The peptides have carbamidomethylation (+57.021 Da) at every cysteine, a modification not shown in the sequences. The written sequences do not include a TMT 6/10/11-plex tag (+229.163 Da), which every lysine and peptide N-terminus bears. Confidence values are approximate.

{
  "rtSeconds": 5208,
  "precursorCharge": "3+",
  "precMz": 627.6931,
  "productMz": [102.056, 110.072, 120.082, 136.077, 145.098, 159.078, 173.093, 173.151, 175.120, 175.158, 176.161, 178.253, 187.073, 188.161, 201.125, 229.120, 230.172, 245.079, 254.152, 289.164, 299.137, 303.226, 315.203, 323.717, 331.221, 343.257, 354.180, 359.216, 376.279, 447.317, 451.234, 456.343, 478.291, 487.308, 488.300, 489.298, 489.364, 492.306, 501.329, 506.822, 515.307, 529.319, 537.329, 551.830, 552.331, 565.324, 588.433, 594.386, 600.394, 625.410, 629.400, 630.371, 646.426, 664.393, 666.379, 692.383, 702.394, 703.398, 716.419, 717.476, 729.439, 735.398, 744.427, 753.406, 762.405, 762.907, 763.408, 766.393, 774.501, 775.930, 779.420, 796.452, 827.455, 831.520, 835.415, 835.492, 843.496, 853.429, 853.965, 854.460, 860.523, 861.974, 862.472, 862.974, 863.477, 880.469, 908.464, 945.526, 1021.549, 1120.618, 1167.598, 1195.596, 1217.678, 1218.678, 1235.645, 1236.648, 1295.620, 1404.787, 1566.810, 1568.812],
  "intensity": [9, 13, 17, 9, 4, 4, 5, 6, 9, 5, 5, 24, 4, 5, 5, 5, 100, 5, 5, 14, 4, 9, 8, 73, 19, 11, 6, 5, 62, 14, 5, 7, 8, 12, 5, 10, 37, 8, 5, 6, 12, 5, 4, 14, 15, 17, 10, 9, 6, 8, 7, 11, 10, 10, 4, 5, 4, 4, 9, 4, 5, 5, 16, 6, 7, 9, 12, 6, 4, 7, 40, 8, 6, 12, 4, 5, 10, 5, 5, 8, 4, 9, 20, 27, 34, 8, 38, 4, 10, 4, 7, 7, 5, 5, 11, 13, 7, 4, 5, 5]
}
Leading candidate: TFSVDEIVDNRK
Match confidence: 0.99
Modified residues: only the fixed ones
Calculated monoisotopic mass: 1880.0409 Da
Error: +8.8 ppm
Share of listed intensity explained: 50%
Order not fixed by the main ion series: N10-R11
Ion assignments: 102.06 -> imm(E), 120.08 -> imm(F), 230.17 -> whole tag, 303.23 -> a1, 315.20 -> y3-NH3^2, 323.72 -> y3^2, 331.22 -> b1, 376.28 -> y1, 478.29 -> b2, 487.31 -> y6^2, 537.33 -> a3, 551.83 -> y7^2, 552.33 -> y7^2 iso1, 565.32 -> b3, 629.40 -> y3-NH3, 646.43 -> y3, 664.39 -> b4, 702.39 -> y10^2, 744.43 -> y4-NH3, 753.41 -> b11^2, 775.93 -> y11^2, 779.42 -> b5, 843.50 -> y5-NH3, 860.52 -> y5, 880.47 -> a6, 908.46 -> b6, 1021.55 -> b7, 1120.62 -> b8, 1217.68 -> y8, 1218.68 -> y8 iso1, 1235.65 -> b9, 1236.65 -> b9 iso1

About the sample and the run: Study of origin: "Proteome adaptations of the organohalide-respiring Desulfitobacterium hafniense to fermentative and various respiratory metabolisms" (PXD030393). Biological source: Desulfitobacterium hafniense DCB-2. Experimental condition: strain: DCB-2; material: cells; extract: OFF-Gel peptide fraction; fraction: 02. Proteins were proteolysed with trypsin. Tandem mass spectra were obtained on Orbitrap Fusion Lumos by means of HCD fragmentation.